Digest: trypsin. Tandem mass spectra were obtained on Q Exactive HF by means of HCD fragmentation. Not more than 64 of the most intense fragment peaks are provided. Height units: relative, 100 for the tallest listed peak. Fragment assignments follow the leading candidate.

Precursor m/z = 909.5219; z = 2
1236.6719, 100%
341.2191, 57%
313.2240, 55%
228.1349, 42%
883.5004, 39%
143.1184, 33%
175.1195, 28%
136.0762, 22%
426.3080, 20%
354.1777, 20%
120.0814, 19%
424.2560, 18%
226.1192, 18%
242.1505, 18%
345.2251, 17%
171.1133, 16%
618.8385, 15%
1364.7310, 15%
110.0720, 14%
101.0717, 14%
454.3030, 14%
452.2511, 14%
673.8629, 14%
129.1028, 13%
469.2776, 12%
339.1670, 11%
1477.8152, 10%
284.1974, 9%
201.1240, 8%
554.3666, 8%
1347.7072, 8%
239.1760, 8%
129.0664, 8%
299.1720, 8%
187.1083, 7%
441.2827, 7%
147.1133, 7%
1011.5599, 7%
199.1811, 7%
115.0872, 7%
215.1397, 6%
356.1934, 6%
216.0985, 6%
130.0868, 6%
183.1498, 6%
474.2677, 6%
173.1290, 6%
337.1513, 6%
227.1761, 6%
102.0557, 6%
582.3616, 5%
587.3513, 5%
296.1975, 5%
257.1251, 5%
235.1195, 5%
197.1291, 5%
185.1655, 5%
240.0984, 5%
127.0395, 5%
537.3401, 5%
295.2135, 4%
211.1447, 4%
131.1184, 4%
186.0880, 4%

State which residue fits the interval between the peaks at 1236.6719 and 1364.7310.
The spacing of 128.0591 matches glutamine (Q), whose residue mass is 128.0586.

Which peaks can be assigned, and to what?
175.1195: y1 +R
345.2251: y3 +GI
474.2677: y4 +E
587.3513: y5 +L
883.5004: y8 +PAQ
1011.5599: y9 +Q
1236.6719: y11 +PQ
618.8385: y11(2+)
1364.7310: y12 +Q
1477.8152: y13 +I
171.1133: b2 +GL
228.1349: b3 +G
341.2191: b4 +I
454.3030: b5 +I
582.3616: b6 +Q
1347.7072: y12-NH3
673.8629: y12-H2O(2+)
143.1184: a2
313.2240: a4
426.3080: a5
554.3666: a6
199.1811: internal II-CO
226.1192: internal QP
227.1761: internal II
242.1505: internal IQ
257.1251: internal QQ
284.1974: internal LGI
354.1777: internal QPQ
101.0717: imm(Q)
102.0557: imm(E)

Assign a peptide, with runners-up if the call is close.
* GLGIIQPQQPAQLEGIR, probability 0.99

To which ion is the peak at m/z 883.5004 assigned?
m/z 883.5004 is labelled y8, which refers to the last 8 residues (PAQLEGIR), charge 1+.

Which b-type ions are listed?
b2, b3, b4, b5 and b6.